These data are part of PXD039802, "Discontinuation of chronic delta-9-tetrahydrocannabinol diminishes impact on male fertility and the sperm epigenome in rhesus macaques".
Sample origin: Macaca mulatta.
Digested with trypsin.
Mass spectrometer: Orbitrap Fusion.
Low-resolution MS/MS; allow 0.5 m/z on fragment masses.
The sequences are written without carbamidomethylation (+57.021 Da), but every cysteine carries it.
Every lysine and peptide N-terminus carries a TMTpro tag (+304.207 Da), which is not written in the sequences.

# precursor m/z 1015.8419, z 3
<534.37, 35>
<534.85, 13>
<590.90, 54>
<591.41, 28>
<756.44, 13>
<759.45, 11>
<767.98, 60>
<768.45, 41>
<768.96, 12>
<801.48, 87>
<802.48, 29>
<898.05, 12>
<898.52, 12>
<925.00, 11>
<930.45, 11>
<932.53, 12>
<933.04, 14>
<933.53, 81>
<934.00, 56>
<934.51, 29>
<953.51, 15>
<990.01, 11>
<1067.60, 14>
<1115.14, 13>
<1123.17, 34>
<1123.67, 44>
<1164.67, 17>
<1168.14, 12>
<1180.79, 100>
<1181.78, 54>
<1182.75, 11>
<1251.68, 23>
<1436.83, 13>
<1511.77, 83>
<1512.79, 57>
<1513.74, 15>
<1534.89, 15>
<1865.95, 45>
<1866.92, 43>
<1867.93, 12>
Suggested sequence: NHNGLLNLPQEPYSFSEPAQQAMR
Reliability: fairly confident, 90%
Mods: only the fixed ones; Monoisotopic mass: 3044.5099 Da; Error: -2.0 ppm; Intensity explained: 72%; Backbone bonds with an ion: 8 of 23; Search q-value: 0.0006; Residues whose order the peaks leave open: N1-L6, P9-E11, P12-Y13, F15-S16, P18-R24
Annotation: b7++ = 534.37; b8++ = 590.90; y13++ = 756.44; b11++ = 767.98; y7 = 801.48; y7 M+1 = 802.48; b13++ = 898.05; y8 = 930.45; b14-H2O++ = 932.53; y16++ = 933.53; b6 = 953.51; y17++ = 990.01; b7 = 1067.60; b17++ = 1123.17; y10 = 1164.67; b8 = 1180.79; b8 M+1 = 1181.78; y11 = 1251.68; y13 = 1511.77; y13 M+1 = 1512.79; b11 = 1534.89; y16 = 1865.95; y16 M+1 = 1866.92